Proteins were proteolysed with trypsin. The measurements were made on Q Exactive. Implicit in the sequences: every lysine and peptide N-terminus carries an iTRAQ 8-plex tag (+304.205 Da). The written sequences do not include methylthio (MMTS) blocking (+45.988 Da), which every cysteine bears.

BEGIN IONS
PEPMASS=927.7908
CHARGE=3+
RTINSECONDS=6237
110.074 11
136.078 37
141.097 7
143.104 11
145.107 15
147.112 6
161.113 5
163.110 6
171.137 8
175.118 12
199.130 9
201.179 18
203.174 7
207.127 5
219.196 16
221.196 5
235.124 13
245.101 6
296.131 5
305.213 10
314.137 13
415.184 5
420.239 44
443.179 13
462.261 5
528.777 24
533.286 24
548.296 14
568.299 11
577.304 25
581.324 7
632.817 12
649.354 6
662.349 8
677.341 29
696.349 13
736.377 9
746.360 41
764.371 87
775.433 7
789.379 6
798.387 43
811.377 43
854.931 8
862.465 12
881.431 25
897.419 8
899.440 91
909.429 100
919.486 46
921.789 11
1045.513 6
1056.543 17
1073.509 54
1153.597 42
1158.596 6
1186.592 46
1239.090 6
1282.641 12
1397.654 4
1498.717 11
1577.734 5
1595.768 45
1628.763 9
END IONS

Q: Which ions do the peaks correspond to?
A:
- y1+, 175.118
- y6+, 662.349
- y7+, 775.433
- y8+, 862.465
- y9+, 919.486
- y10+, 1056.543
- y10++, 528.777
- y11+, 1153.597
- y11++, 577.304
- y12+, 1282.641
- y13+, 1397.654
- y14+, 1498.717
- y15+, 1595.768
- y15++, 798.387
- y16++, 854.931
- b2+, 581.324
- b3+, 696.349
- b4+, 811.377
- b6+, 1073.509
- b7+, 1186.592
- b11+, 1628.763
- y11-H2O++, 568.299
- y12-H2O++, 632.817
- y15-H2O++, 789.379
- a6+, 1045.513
- a7+, 1158.596
- p-H2O+++, 921.789
- PTD internal, 314.137
- PTDE internal, 443.179
- imm Y, 136.078
- whole tag, 305.213

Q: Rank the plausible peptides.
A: FEDDVYLPTDEPHGSIEASLSR
Chance of being right: 0.99

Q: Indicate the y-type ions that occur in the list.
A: y1, y6, y7, y8, y9, y10, y11, y12, y13, y14, y15 and y16.

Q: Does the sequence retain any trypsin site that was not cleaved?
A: No missed cleavages.

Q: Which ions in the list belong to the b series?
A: b2, b3, b4, b6, b7 and b11.